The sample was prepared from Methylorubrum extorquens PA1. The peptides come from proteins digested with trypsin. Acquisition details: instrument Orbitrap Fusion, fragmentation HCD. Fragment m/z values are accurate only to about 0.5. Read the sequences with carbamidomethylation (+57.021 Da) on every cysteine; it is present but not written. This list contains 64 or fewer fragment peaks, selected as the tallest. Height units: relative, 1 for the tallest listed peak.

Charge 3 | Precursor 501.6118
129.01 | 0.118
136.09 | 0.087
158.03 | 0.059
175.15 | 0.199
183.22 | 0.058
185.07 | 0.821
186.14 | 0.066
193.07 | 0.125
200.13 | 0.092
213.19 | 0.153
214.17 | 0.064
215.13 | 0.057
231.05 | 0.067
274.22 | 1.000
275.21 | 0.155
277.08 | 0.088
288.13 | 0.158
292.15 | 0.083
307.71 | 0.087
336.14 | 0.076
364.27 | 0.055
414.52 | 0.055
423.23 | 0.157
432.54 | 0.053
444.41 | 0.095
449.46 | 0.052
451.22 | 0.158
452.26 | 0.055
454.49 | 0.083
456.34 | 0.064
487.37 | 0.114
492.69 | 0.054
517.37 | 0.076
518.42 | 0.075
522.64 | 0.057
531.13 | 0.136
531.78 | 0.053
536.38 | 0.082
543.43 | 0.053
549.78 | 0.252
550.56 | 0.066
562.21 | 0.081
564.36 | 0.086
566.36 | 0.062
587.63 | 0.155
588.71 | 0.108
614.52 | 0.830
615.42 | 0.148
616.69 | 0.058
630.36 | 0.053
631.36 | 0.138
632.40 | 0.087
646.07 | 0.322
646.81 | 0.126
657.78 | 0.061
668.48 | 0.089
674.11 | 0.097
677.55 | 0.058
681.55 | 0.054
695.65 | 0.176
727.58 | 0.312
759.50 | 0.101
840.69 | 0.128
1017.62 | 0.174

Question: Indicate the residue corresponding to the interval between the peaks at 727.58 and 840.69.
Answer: The observed gap, 113.11, agrees with the residue mass of leucine or isoleucine (L/I), 113.08.

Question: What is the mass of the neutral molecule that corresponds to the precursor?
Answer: Multiplying (m/z − 1.00728) by 3 gives a neutral mass of 1501.814 Da.

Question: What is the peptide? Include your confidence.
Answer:
1. IVDDGYLLPKDVR (very high, 99%)

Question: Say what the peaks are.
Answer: imm(Y) at 136.09, y(1) at 175.15, a(2) at 185.07, b(2) at 213.19, y(2) at 274.22, y(5)++ at 307.71, y(6)++ at 364.27, y(4) at 517.37, y(9)++ at 531.13, y(5) at 614.52, y(11)++ at 646.07, y(12)++ at 695.65, y(6) at 727.58, y(7) at 840.69